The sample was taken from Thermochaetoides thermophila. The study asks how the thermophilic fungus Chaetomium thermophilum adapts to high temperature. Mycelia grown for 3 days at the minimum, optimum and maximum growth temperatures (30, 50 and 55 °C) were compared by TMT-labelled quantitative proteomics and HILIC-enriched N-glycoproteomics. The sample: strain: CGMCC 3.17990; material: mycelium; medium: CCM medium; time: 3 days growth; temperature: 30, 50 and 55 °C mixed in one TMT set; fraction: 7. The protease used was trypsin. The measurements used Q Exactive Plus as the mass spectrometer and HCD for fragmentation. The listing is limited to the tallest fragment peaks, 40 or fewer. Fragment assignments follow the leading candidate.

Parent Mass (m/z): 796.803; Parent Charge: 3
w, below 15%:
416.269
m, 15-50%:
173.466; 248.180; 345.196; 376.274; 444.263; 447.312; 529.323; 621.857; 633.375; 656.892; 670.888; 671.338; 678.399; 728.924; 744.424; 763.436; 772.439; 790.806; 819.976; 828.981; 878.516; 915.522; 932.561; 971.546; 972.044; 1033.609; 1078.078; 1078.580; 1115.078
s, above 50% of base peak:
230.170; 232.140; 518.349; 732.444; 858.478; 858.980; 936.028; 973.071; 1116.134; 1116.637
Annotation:
m/z 376.27: y1
m/z 447.31: y2
m/z 518.35: y3
m/z 633.38: y4
m/z 732.44: y5
m/z 932.56: y7
m/z 1033.61: y8
m/z 973.07: y14++
m/z 345.20: b1
m/z 444.26: b2
m/z 621.86: b7++
m/z 678.40: b8++
m/z 728.92: b9++
m/z 772.44: b10++
m/z 828.98: b11++
m/z 878.52: b12++
m/z 936.03: b13++
m/z 971.55: b14++
m/z 763.44: b10-H2O++
m/z 819.98: b11-H2O++
m/z 416.27: a2
m/z 230.17: intact tag
m/z 972.04: b14++ iso1
Proposed peptide: (+229.16)-DVPSK(+229.16)QEITSIVDAAK(+229.16) - 0.99
Modified residues: a TMT 6/10/11-plex tag on the N-terminus, a TMT 6/10/11-plex tag on K5 and a TMT 6/10/11-plex tag on K16
Monoisotopic mass: 2387.3880 Da
Bond coverage: 11 of 15
Taxon: Chaetomium thermophilum
Precursor neutral mass: 2387.387 Da